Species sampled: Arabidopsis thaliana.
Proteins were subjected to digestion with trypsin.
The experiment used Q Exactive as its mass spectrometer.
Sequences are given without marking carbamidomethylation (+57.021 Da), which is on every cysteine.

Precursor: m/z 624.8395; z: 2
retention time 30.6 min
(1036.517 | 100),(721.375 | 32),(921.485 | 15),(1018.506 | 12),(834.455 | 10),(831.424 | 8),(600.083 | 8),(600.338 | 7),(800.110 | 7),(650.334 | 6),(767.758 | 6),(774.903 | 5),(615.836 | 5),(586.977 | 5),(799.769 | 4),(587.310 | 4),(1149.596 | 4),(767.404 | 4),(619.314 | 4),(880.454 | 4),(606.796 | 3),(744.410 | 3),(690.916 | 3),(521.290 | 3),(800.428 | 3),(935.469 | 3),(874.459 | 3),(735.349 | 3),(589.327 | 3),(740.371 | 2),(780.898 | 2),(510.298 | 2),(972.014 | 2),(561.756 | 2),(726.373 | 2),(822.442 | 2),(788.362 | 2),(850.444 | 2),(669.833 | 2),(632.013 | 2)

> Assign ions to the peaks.
y5 521.290; y6 650.334; y7 721.375; y8 834.455; y9 921.485; y10 1036.517; y11 1149.596; y10-H2O 1018.506; p-H2O^2+ 615.836

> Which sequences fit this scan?
VIDSIAESSSLK
Estimated confidence: very strong